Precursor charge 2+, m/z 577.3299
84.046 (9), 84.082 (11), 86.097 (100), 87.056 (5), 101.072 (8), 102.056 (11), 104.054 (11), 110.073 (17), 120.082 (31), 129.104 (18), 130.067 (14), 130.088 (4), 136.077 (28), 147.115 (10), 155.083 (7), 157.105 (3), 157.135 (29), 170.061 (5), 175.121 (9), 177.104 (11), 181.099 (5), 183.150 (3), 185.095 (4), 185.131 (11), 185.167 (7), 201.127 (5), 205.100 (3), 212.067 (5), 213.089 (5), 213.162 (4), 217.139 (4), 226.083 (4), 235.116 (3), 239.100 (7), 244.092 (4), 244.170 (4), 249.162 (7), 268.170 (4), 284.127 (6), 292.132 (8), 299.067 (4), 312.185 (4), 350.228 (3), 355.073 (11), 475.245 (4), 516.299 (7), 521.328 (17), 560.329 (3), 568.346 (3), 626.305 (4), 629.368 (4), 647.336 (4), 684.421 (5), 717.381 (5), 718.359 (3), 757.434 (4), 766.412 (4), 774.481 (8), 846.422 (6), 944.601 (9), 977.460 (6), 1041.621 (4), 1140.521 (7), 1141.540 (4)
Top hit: DPALQIPPFR [uncertain]
Observed mass: 1152.645 Da
Assigned peaks:
84.046: imm Q-NH3
86.097: imm L/I
101.072: imm Q
120.082: imm F
175.121: y1
185.095: a2
213.089: b2
284.127: b3
516.299: y4
757.434: y6

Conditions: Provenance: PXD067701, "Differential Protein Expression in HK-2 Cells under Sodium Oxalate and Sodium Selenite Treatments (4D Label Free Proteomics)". Sample origin: Homo sapiens. Recorded for this sample: strain: HK-2; material: cells. The protease here was trypsin. The fragmentation method was HCD, and the measurements were made on Q Exactive.